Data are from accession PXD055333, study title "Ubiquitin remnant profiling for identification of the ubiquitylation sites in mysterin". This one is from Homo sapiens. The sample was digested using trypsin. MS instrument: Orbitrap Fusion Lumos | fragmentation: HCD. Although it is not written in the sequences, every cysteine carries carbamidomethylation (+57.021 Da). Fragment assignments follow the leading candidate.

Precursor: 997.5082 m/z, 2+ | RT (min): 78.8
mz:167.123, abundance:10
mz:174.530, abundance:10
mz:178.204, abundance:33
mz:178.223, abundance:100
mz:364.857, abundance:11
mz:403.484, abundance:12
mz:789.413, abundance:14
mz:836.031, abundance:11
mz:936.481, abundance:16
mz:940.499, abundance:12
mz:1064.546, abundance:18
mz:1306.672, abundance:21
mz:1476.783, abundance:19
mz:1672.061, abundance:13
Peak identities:
* 789.413 = y8+
* 936.481 = y9+
* 1064.546 = y10+
* 1306.672 = y11+
* 1476.783 = y13+
Suggested sequence: GMTVEGLK(gg)QFIAAQGSSR
Confidence in the match: 0.90
PTMs: a diglycine remnant of ubiquitin on K8
Molecular formula: C84H140N26O28S
Monoisotopic mass: 1993.0051 Da
Error: -1.6 ppm
Matched intensity: 29%
Bond coverage: 5 of 17
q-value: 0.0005
Order not fixed by the main ion series: G1-E5, G6-L7, I11-R18